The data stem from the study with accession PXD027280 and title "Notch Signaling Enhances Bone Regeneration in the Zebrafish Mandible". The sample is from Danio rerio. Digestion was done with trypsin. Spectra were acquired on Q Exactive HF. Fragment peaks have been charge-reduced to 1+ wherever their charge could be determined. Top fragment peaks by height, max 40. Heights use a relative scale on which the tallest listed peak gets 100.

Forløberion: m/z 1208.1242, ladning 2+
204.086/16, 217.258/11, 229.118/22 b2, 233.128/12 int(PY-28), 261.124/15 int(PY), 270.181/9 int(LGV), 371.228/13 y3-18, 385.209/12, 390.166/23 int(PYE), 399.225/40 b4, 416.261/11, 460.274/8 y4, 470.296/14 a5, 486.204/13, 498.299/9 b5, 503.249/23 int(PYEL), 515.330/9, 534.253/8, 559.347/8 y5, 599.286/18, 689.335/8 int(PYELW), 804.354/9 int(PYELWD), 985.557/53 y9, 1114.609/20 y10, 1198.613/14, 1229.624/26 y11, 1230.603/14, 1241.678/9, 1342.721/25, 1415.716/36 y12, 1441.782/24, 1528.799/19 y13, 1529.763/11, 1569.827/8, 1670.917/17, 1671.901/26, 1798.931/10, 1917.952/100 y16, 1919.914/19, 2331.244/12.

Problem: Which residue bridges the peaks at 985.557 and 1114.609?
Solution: Measured gap 129.052 versus residue mass 129.043: a match to glutamate (E).

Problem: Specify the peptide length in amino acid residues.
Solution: 21 amino acid residues.

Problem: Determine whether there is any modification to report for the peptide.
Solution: Nope.

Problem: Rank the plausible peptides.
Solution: VELGVPYELWDEPTVEVAELK
Probability: 0.99

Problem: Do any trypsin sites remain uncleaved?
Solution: Missed sites: 0.

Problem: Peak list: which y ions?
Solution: y4, y5, y9, y10, y11, y12, y13 and y16.